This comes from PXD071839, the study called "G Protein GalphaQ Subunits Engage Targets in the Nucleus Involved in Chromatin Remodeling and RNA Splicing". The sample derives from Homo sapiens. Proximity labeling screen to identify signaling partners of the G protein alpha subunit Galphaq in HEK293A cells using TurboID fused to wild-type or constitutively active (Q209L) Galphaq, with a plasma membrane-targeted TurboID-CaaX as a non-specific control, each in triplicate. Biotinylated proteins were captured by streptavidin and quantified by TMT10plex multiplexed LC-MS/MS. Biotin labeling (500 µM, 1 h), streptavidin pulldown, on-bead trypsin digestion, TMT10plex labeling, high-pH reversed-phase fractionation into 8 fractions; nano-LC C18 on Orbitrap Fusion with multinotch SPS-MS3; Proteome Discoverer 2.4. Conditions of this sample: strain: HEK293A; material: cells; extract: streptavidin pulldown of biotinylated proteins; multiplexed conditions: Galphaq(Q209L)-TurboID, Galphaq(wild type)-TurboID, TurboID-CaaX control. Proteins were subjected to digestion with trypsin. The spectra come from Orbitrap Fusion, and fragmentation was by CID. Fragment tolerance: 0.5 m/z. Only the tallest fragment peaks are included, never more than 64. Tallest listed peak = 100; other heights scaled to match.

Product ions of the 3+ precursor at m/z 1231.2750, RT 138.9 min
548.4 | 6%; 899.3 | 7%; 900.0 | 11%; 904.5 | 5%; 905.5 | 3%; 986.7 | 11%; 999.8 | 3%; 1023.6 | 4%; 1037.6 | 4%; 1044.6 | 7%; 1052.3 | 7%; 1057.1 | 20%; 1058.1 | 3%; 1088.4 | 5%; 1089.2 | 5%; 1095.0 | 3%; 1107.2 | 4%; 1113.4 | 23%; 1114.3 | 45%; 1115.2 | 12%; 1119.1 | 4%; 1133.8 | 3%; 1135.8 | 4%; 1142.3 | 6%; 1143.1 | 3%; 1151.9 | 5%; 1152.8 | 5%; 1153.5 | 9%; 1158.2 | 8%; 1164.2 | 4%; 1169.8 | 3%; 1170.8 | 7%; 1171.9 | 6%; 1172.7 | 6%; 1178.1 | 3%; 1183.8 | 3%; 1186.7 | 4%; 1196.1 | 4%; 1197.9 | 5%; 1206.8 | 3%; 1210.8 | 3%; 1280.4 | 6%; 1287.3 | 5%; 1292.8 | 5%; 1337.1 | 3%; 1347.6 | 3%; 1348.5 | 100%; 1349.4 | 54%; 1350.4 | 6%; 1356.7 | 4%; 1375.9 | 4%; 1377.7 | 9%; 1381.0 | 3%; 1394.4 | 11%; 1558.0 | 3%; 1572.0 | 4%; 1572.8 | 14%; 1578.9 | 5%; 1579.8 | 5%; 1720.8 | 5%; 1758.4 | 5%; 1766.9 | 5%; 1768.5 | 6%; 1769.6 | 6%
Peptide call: (tmtpro)-GSVAGSVGC(cam)C(cam)SERQ(deam)EEDGLEFLDNLEPK(tmtpro)
Probability correct: 0.25
Other contenders: (tmtpro)-GSVAGSVGC(cam)C(cam)SERQEEDGLEFLDN(deam)LEPK(tmtpro) [0.25]
Neutral mass: 3690.803 Da
Interpreted peaks (first sequence):
548.4 | 6% <?>; 899.3 | 7% <?>; 900.0 | 11% <?>; 904.5 | 5% <y5+>; 905.5 | 3% <y5+ iso1>; 986.7 | 11% <?>; 999.8 | 3% <?>; 1023.6 | 4% <?>; 1037.6 | 4% <?>; 1044.6 | 7% <?>; 1052.3 | 7% <?>; 1057.1 | 20% <b17++>; 1058.1 | 3% <?>; 1088.4 | 5% <?>; 1089.2 | 5% <?>; 1095.0 | 3% <?>; 1107.2 | 4% <?>; 1113.4 | 23% <?>; 1114.3 | 45% <?>; 1115.2 | 12% <?>; 1119.1 | 4% <y16++>; 1133.8 | 3% <?>; 1135.8 | 4% <?>; 1142.3 | 6% <?>; 1143.1 | 3% <?>; 1151.9 | 5% <?>; 1152.8 | 5% <?>; 1153.5 | 9% <?>; 1158.2 | 8% <?>; 1164.2 | 4% <?>; 1169.8 | 3% <?>; 1170.8 | 7% <?>; 1171.9 | 6% <?>; 1172.7 | 6% <?>; 1178.1 | 3% <?>; 1183.8 | 3% <y17++>; 1186.7 | 4% <?>; 1196.1 | 4% <?>; 1197.9 | 5% <?>; 1206.8 | 3% <?>; 1210.8 | 3% <?>; 1280.4 | 6% <?>; 1287.3 | 5% <?>; 1292.8 | 5% <?>; 1337.1 | 3% <b22++>; 1347.6 | 3% <?>; 1348.5 | 100% <?>; 1349.4 | 54% <?>; 1350.4 | 6% <?>; 1356.7 | 4% <?>; 1375.9 | 4% <?>; 1377.7 | 9% <?>; 1381.0 | 3% <?>; 1394.4 | 11% <b23++>; 1558.0 | 3% <?>; 1572.0 | 4% <?>; 1572.8 | 14% <y25++ or b26++>; 1578.9 | 5% <y11+>; 1579.8 | 5% <y11+ iso1>; 1720.8 | 5% <?>; 1758.4 | 5% <?>; 1766.9 | 5% <?>; 1768.5 | 6% <?>; 1769.6 | 6% <?>